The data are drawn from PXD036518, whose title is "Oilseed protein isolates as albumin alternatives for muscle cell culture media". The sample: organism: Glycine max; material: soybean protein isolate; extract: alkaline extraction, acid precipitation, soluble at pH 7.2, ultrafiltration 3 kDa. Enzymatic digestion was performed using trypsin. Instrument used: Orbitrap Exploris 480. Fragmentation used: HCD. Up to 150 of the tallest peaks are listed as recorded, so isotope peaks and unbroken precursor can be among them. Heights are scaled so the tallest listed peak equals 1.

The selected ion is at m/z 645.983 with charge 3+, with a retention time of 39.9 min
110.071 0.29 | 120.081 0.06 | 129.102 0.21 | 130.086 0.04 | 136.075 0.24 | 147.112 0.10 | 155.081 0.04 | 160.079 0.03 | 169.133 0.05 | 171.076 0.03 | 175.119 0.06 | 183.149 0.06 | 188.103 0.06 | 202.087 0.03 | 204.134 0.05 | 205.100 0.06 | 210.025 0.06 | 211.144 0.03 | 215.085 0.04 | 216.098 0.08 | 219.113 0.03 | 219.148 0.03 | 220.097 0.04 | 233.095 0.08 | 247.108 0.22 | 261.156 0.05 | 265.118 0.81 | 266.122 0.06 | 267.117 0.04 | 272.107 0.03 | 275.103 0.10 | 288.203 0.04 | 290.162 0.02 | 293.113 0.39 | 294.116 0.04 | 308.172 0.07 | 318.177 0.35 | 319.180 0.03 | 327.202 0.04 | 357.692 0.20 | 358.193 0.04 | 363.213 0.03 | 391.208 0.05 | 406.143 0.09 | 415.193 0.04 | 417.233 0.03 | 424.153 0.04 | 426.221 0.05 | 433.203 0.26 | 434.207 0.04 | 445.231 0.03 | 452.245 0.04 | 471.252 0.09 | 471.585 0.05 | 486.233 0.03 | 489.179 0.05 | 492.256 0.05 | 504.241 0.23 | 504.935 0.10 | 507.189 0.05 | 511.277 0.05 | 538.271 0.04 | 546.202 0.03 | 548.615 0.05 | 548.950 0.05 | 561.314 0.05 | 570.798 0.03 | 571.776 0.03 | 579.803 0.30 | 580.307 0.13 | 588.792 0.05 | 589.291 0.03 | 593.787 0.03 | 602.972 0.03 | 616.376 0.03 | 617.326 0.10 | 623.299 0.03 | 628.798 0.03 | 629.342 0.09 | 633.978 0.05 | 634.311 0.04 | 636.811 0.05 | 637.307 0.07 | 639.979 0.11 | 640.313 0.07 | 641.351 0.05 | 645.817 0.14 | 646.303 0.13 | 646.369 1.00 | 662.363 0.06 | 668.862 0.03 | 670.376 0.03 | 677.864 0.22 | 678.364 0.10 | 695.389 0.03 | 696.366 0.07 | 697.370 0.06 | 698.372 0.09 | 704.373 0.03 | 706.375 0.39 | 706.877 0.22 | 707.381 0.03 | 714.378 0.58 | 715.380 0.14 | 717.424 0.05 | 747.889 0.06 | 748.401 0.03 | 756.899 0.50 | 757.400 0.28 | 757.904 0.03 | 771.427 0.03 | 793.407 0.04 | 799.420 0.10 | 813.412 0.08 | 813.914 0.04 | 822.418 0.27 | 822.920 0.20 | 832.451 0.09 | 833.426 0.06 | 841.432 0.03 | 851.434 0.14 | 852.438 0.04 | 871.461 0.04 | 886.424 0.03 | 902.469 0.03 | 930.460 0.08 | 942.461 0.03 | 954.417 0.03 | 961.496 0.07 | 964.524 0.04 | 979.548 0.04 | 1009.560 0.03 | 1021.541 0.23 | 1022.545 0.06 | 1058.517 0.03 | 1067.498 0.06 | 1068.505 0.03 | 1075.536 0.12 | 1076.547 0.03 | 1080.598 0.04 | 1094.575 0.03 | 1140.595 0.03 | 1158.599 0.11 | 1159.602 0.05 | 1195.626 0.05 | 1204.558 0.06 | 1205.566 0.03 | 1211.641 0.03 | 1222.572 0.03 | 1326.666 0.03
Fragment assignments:
y1	147.112
y2	204.134
y3	261.156
y4	318.177
y5	433.203
y6	504.241
y7	617.326
y8	714.378
y8²⁺	357.692
y9	851.434
y9²⁺	426.221
y10	964.524
y11	1021.541
y11²⁺	511.277
y12	1158.599
y12²⁺	579.803
y13²⁺	629.342
y14²⁺	677.864
y15²⁺	706.375
y16²⁺	756.899
y16³⁺	504.935
y17²⁺	822.418
y17³⁺	548.615
y18³⁺	602.972
b2	293.113
b3	424.153
b11	1222.572
y1-H2O	129.102
y1-NH3	130.086
y16-H2O²⁺	747.889
y17-H2O²⁺	813.412
b2-H2O	275.103
b3-H2O	406.143
b4-H2O	507.189
b9-H2O	954.417
b10-H2O	1067.498
b11-H2O	1204.558
a2	265.118
prec-H2O³⁺	639.979
GP internal	155.081
PL-CO internal	183.149
MT-CO internal	205.100
PL internal	211.144
MT-H2O internal	215.085
MT internal	233.095
HGI internal	308.172
GPVH internal	391.208
HGIH internal	445.231
PVHGIH internal	641.351
immonium H	110.071
immonium Y	136.075
a2 iso1	266.122
b2 iso1	294.116
y4 iso1	319.180
y8²⁺ iso1	358.193
y5 iso1	434.207
y17³⁺ iso1	548.950
y12²⁺ iso1	580.307
prec-H2O³⁺ iso1	640.313
y14²⁺ iso1	678.364
y15²⁺ iso1	706.877
y15²⁺ iso2	707.381
y8 iso1	715.380
y16²⁺ iso1	757.400
y16²⁺ iso2	757.904
y17-H2O²⁺ iso1	813.914
y17²⁺ iso1	822.920
y9 iso1	852.438
y11 iso1	1022.545
b10-H2O iso1	1068.505
y12 iso1	1159.602
b11-H2O iso1	1205.566
Shortlist: {"EYMTGPVHGIHPLAN[+0.9840]GGGK": 0.99}
Elemental formula: C85H130N24O26S
Intensity explained: 66%
Observed mass: 1934.927 Da
Residues the ladder does not order: none